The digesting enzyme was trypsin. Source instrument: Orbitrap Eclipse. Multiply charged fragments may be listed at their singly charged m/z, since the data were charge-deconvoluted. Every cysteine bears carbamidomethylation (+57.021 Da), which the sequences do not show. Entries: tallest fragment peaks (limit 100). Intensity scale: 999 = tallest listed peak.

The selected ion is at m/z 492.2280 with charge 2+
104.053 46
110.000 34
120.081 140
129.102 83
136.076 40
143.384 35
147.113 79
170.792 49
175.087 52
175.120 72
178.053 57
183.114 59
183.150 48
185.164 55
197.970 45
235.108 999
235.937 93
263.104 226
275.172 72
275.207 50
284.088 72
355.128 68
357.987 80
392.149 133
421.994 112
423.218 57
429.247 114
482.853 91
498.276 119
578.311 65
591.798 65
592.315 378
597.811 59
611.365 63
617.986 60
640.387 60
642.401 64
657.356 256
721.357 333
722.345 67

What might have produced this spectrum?
DFEVAM(+15.99)QK (confidence 95%)

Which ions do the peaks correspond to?
* 104.053 = imm(M)
* 120.081 = imm(F)
* 129.102 = y1-H2O
* 147.113 = y1
* 235.108 = a2
* 263.104 = b2
* 275.172 = y2
* 392.149 = b3
* 429.247 = y4-CH4SO
* 592.315 = y5
* 657.356 = y6-CH4SO
* 721.357 = y6

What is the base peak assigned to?
m/z: 235.108 | Ion: a2 | Description: the first 2 residues (DF), charge 1+, minus CO

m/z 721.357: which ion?
The ion observed at m/z 721.357 is y6. It represents the last 6 residues (EVAMQK), charge 1+.

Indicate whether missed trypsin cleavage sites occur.
None were missed.